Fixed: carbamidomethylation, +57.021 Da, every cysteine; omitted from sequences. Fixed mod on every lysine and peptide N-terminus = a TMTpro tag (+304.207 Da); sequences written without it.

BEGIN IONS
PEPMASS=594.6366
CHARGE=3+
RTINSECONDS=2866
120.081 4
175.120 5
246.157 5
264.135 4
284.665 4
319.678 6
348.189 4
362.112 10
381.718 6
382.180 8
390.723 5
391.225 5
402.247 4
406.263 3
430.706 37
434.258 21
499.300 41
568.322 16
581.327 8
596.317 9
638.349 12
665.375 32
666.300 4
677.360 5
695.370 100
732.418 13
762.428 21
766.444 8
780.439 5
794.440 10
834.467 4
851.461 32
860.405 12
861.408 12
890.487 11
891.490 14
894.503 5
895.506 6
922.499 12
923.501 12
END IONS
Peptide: EFGGVGAPPS[+79.9663]PGVAR (confidence 99%)
Modified residues: phosphorylation on S10
Formula: C70[13C]7H122N19[15N]2O25P
Error: +2.6 ppm
Explained intensity: 87%
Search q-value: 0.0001
Species: Mus musculus
Residues the ladder does not order: G12-V13
Annotated peaks:
695.370 → b4
499.300 → y5
430.706 → y8 2+
665.375 → y7-H3PO4
851.461 → b6
762.428 → y8-H3PO4
434.258 → b1
568.322 → y6-H3PO4
923.501 → b7 isotope
861.408 → y8 isotope
638.349 → b3
922.499 → b7
860.405 → y8
890.487 → y10-H3PO4
794.440 → b5
362.112 → int(PPS[+79.9663])
382.180 → y7 2+
581.327 → b2
766.444 → a5
381.718 → y8-H3PO4 2+
895.506 → a7 isotope
894.503 → a7
677.360 → b4-H2O
175.120 → y1
246.157 → y2
666.300 → y6
284.665 → y6-H3PO4 2+
120.081 → immonium F
402.247 → y4
406.263 → a1

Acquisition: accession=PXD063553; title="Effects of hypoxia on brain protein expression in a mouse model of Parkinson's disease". The sample under study is from Mus musculus. Substantia nigra lysed in urea/SDS EPPS buffer, reduced, alkylated, SP3 cleanup, Lys-C/trypsin digestion, TMTpro labelling and pooling; Fe-NTA phosphopeptide enrichment, flow-through for total proteome with basic reversed-phase fractionation; Orbitrap Fusion Lumos/Eclipse LC-MS/MS. Recorded for this sample: strain: C57BL/6J; material: substantia nigra; extract: phosphopeptide enrichment (Fe-NTA); method: TMTpro multiplex, Orbitrap LC-MS/MS; mixed conditions: alpha-synuclein monomer or preformed fibril injection, normoxia (21% oxygen) or hypoxia (11% oxygen). The enzyme used for digestion was trypsin. Which fragmentation method? HCD.